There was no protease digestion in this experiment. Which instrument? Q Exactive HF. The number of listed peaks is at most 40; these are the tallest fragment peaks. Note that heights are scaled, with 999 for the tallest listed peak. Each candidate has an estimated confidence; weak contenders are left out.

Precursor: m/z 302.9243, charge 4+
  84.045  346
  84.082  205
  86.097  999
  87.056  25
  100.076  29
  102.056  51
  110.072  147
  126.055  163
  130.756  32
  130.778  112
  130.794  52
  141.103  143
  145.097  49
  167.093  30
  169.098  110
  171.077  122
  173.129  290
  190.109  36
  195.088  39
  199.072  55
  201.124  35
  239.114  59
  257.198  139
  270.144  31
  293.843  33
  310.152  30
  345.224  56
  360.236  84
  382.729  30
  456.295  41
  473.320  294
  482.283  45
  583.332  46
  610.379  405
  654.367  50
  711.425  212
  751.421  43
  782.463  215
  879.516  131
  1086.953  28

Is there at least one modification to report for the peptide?
No.

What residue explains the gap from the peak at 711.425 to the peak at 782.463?
The observed gap, 71.038, agrees with the residue mass of alanine (A), 71.037.

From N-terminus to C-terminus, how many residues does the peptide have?
Residue count: 11.

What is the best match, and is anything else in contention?
* ESLPATHIRGK [confident]

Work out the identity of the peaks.
immonium L/I 86.097, y(5) 610.379, immonium E-H2O 84.045, y(4) 473.320, internal SL-CO 173.129, y(7) 782.463, y(6) 711.425, immonium K-NH3 84.082, immonium H 110.072, internal PA-CO 141.103, y(8) 879.516, internal PA 169.098, y(3) 360.236, internal TH 239.114, b(2)-H2O 199.072, a(1) 102.056, y(4)-NH3 456.295, internal SL 201.124, y(8)³⁺ 293.843, internal PAT 270.144, y(7)-H2O²⁺ 382.729, internal ATH 310.152

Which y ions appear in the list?
y3, y4, y5, y6, y7 and y8.

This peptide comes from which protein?
Metastasis-associated protein MTA1 (MTA1, Q13330), residues 115 to 125; it is shared, with other genes numbering 2.